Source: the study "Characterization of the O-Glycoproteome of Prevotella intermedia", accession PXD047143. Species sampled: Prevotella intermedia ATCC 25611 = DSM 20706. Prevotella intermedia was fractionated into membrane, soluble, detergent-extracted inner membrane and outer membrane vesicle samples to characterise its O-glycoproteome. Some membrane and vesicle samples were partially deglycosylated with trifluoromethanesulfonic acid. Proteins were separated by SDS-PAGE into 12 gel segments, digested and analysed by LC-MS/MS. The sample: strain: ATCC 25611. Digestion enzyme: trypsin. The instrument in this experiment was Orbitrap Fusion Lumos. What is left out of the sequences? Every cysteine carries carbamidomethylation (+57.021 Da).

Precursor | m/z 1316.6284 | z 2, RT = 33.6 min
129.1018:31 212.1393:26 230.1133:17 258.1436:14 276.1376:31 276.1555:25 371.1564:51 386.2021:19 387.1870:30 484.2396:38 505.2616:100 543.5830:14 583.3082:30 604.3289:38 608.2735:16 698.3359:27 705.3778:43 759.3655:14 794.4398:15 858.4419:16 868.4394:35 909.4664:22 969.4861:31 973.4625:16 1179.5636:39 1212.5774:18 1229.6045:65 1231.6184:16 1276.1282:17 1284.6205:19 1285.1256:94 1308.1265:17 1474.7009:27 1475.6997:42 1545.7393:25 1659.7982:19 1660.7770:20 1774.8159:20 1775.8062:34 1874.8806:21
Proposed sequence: KM(+15.99)PSGEIVDNAGTSPYTYTVTQEK 99%
Elemental formula: C113H178N28O42S
Calculated monoisotopic mass: 2631.2374 Da
Precursor error: +1.8 ppm
Share of listed intensity explained: 78%
Cleavages seen: 13 of 23
Residues whose order the peaks leave open: K1-M2, P3-I7, G12-S14, P15-Y16, T21-Q22, E23-K24
Assignments: 129.10 -> y(1)-18 | 212.14 -> b(2)-64 | 230.11 -> TQ internal | 258.14 -> y(2)-18 | 276.14 -> b(2) | 276.16 -> y(2) | 371.16 -> PSGE internal | 386.20 -> y(3)-18 | 387.19 -> y(3)-17 | 484.24 -> PSGEI internal | 505.26 -> y(4) | 583.31 -> PSGEIV internal | 604.33 -> y(5) | 705.38 -> y(6) | 759.37 -> b(7) | 794.44 -> b(8)-64 | 858.44 -> b(8) | 868.44 -> y(7) | 909.47 -> b(9)-64 | 969.49 -> y(8) | 973.46 -> b(9) | 1212.58 -> y(10)-17 | 1229.60 -> y(10) | 1284.62 -> precursor-64^2 | 1308.13 -> precursor-17^2 | 1474.70 -> y(13) | 1475.70 -> y(13) 13C | 1545.74 -> y(14) | 1659.80 -> y(15) | 1774.82 -> y(16) | 1775.81 -> y(16) 13C